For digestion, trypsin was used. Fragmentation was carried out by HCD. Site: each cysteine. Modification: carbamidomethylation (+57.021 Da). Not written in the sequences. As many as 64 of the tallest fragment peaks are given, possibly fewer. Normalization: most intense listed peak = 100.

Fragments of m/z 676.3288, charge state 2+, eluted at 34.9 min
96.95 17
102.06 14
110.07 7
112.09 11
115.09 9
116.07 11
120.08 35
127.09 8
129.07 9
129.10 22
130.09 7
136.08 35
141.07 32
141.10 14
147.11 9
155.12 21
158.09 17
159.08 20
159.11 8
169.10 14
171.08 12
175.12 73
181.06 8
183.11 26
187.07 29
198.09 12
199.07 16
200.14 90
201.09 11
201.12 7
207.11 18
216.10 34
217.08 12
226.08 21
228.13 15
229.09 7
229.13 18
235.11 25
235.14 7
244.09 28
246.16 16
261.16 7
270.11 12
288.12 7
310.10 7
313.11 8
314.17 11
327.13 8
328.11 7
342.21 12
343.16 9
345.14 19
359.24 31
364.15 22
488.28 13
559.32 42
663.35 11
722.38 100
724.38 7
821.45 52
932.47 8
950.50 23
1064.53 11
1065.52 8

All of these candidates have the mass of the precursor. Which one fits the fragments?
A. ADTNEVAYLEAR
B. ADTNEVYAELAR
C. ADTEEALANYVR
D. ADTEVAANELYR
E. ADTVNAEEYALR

Candidate B: ADTNEVYAELAR.

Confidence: near certain, 99%
Annotation: 175.12 -> y1 +R; 246.16 -> y2 +A; 359.24 -> y3 +L; 488.28 -> y4 +E; 559.32 -> y5 +A; 722.38 -> y6 +Y; 821.45 -> y7 +V; 950.50 -> y8 +E; 1064.53 -> y9 +N; 187.07 -> b2 +AD; 288.12 -> b3 +T; 158.09 -> y1-NH3; 229.13 -> y2-NH3; 342.21 -> y3-NH3; 270.11 -> b3-H2O; 159.08 -> a2; 198.09 -> internal TN-H2O; 199.07 -> internal DT-H2O; 201.09 -> internal AE; 207.11 -> internal YA-CO; 216.10 -> internal TN; 217.08 -> internal DT; 226.08 -> internal NE-H2O; 235.11 -> internal YA; 244.09 -> internal NE; 314.17 -> internal AEL; 327.13 -> internal TNE-H2O; 343.16 -> internal NEV; 345.14 -> internal TNE; 364.15 -> internal YAE; 102.06 -> Imm-E; 112.09 -> Imm-R-NH3; 136.08 -> Imm-Y